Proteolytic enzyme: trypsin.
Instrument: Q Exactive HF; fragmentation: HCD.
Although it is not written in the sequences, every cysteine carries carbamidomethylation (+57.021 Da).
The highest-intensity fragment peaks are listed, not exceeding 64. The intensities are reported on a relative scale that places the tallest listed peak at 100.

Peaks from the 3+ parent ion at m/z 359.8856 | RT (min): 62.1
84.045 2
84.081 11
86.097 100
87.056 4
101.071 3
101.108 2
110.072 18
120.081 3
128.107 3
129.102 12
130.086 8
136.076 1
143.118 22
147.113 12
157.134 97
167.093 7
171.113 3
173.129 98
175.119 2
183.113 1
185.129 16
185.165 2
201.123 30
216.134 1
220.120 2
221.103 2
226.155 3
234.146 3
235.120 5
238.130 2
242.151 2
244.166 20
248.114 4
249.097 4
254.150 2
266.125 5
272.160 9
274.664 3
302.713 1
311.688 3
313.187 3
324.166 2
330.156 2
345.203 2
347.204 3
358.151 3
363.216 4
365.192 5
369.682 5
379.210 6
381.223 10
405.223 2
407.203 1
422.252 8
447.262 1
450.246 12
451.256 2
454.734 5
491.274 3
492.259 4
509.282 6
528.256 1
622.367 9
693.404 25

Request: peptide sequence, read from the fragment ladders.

Neutral mass 1076.635 Da (precursor m/z 359.8856, 3+).

From a start of water plus a proton (19.018), the y ions read from the C-terminal end:
y1 147.113: +128.095 = K
y2 244.166: +97.053 = P
y3 381.223: +137.057 = H
y4 509.282: +128.059 = Q
y5 622.367: +113.085 = L/I
y6 693.404: +71.037 = A
Last y ion to MH+: 384.24 = a gap that this step does not resolve

b ladder from the N-terminus, baseline proton = 1.007:
b2 185.129: +184.122 = a gap consistent with A + L/I
b3 272.160: +87.031 = S

Across the two ladders, b 272.160 to the complement of y 693.404: 113.09 = L/I

Together the steps give [gap 184.122]SLALQHPK, with each open stretch written as its mass. Any L could be I.

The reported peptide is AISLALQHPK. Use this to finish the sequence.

Gap 184.122 -> AI (184.121)
The whole peptide comes to 1076.634 Da, against 1076.635 measured.

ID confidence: very strong
Explained peaks:
84.045,immonium Q-NH3
84.081,immonium K-NH3
86.097,immonium L/I
101.071,immonium Q
101.108,immonium K
110.072,immonium H
129.102,y1-H2O
130.086,y1-NH3
147.113,y1
157.134,a2
173.129,internal-IS-CO
183.113,internal-IS-H2O
185.129,b2
201.123,internal-IS
226.155,y2-H2O
235.120,internal-HP
238.130,internal-QH-CO
242.151,internal-LQ
244.166,y2
254.150,b3-H2O
266.125,internal-QH
272.160,b3
311.688,y5++
313.187,internal-ALQ
347.204,y6++
363.216,y3-H2O
379.210,internal-LQH
381.223,y3
447.262,y8++
450.246,internal-ALQH
491.274,y4-H2O
492.259,y4-NH3
509.282,y4
622.367,y5
693.404,y6